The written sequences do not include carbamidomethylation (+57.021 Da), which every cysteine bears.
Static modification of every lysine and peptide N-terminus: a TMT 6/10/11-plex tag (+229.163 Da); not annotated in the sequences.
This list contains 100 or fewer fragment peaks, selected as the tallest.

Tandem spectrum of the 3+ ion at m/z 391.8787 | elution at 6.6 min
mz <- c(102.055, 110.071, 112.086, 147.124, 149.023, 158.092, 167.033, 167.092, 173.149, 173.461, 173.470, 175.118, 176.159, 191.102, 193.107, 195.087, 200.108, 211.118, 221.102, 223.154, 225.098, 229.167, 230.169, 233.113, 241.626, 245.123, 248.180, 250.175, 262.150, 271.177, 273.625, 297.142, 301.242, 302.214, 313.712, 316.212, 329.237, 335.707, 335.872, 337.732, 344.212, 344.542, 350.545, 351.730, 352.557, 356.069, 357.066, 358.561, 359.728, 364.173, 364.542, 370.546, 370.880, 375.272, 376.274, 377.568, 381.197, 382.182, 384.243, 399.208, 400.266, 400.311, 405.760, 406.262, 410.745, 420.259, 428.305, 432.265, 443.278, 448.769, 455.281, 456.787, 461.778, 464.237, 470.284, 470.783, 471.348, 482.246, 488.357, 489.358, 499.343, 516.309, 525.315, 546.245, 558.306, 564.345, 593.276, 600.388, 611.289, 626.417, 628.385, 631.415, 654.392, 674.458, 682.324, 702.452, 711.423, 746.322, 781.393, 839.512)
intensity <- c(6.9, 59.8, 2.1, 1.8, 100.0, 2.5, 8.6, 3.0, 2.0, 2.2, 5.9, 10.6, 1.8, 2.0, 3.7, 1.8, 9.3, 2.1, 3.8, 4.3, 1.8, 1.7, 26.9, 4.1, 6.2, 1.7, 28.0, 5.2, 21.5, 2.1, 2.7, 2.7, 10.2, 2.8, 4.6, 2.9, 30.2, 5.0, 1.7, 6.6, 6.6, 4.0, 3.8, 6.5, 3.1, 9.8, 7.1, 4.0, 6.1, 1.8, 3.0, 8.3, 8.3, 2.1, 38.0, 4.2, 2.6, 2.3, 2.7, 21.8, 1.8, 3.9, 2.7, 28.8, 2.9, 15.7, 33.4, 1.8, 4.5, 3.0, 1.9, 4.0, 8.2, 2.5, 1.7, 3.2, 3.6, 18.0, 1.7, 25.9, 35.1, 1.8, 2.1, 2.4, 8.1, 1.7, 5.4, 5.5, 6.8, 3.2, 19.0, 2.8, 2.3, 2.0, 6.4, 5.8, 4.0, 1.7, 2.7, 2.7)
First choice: VVAEM(+15.99)HSR
Estimated confidence: almost certain, 99%
Mods: oxidation on M5 | Calculated mass: 1172.6175 Da | Error: -2.7 ppm | Share of listed intensity explained: 45% | Backbone bonds with an ion: 7 of 7 | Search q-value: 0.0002 | Species: Chaetomium thermophilum
Ion assignments: 102.055 imm. E | 110.071 imm. H | 112.086 imm. R-17 | 158.092 y1-17 | 175.118 y1 | 191.102 y3-18^2+ | 200.108 y3^2+ | 230.169 tag ion | 241.626 y4-64^2+ | 245.123 y2-17 | 262.150 y2 | 273.625 y4^2+ | 301.242 a1 | 329.237 b1 | 370.546 parent-64^3+ | 370.880 parent-64^3+ isotope | 381.197 y3-18 | 382.182 y3-17 | 399.208 y3 | 400.311 a2 | 428.305 b2 | 471.348 a3 | 482.246 y4-64 | 499.343 b3 | 546.245 y4 | 600.388 a4 | 611.289 y5-64 | 628.385 b4 | 682.324 y6-64 | 711.423 b5-64 | 746.322 y6 | 781.393 y7-64

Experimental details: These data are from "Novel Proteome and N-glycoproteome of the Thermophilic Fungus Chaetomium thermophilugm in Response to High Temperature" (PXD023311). This one is from Thermochaetoides thermophila. Sample conditions: strain: CGMCC 3.17990; material: mycelium; medium: CCM medium; time: 3 days growth; temperature: 30, 50 and 55 °C mixed in one TMT set; fraction: 14. Peptides were produced with trypsin as the protease. The instrument in this experiment was Q Exactive Plus; ions were fragmented by HCD.